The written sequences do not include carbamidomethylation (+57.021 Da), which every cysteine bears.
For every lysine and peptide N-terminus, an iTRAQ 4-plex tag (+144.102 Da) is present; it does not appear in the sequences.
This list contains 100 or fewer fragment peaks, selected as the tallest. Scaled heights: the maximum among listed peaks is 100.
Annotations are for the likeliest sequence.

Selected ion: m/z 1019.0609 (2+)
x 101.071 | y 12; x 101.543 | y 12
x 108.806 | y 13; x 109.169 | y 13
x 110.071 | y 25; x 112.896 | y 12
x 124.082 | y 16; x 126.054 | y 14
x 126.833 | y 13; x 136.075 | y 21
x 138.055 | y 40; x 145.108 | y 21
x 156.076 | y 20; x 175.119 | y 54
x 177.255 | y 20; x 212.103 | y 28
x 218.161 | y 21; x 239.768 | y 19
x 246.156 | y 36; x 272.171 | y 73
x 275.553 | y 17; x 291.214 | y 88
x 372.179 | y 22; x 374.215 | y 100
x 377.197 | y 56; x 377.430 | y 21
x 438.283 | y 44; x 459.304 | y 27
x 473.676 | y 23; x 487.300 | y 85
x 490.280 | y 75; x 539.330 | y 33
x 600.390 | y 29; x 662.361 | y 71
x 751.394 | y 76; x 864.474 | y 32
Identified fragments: y1 (291.214); y2 (438.283); y3 (539.330); b1 (246.156); b2 (374.215); b3 (487.300); a1 (218.161); a3 (459.304); imm(Q) (101.071); whole tag (145.108)
Candidate sequences: {"TQILTPNTQDELTFK": "99%"}
PTMs: only the fixed ones; Precursor error: +1.9 ppm; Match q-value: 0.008; Organism: Mus musculus; Measured neutral mass: 2036.107 Da

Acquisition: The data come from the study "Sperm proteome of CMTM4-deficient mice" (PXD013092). The sample is from Mus musculus. Conditions of this sample: material: sperm; itraq mix: Cmtm4 knockout and wild type. Enzyme used for proteolysis: trypsin. The instrument used was Q Exactive.